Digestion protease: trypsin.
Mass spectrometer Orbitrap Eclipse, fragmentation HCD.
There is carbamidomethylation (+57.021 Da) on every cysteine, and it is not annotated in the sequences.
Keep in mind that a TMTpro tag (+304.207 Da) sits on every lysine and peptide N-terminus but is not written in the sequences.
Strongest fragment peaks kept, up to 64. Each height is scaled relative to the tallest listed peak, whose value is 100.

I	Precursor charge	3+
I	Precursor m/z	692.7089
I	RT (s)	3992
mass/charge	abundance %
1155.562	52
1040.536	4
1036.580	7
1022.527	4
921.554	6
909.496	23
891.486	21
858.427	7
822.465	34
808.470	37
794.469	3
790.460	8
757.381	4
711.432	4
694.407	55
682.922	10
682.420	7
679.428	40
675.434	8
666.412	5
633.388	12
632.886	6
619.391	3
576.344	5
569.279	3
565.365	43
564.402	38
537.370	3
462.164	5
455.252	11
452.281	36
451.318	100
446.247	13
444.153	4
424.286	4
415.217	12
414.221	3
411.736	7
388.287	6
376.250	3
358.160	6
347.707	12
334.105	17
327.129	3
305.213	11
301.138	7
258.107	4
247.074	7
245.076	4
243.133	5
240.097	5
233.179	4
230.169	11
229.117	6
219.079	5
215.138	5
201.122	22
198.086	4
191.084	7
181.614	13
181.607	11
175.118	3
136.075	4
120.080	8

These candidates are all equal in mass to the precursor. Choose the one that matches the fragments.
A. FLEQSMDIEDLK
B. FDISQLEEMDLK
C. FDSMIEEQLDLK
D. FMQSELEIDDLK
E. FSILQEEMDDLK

Answer: A
b and y ions matched: 13 for A, 4 for B, 4 for C, 7 for D and 5 for E.

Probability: 0.99
Assigned peaks: 120.080: Imm-F, 191.084: internal-SM-CO, 201.122: internal-DI-CO, 215.138: internal-LE-CO, 219.079: internal-SM, 229.117: internal-DI, 240.097: internal-EQ-H2O, 243.133: internal-LE, 245.076: internal-ED, 247.074: internal-MD, 258.107: internal-EQ, 305.213: intact tag, 334.105: internal-SMD, 358.160: internal-DIE, 424.286: a1, 451.318: y1, 452.281: b1, 462.164: internal-QSMD, 537.370: a2, 564.402: y2, 565.365: b2, 666.412: a3, 679.428: y3, 694.407: b3, 790.460: y4-H2O, 794.469: a4, 808.470: y4, 822.465: b4, 891.486: b5-H2O, 909.496: b5, 921.554: y5, 1022.527: b6-H2O, 1036.580: y6, 1040.536: b6, 1155.562: b7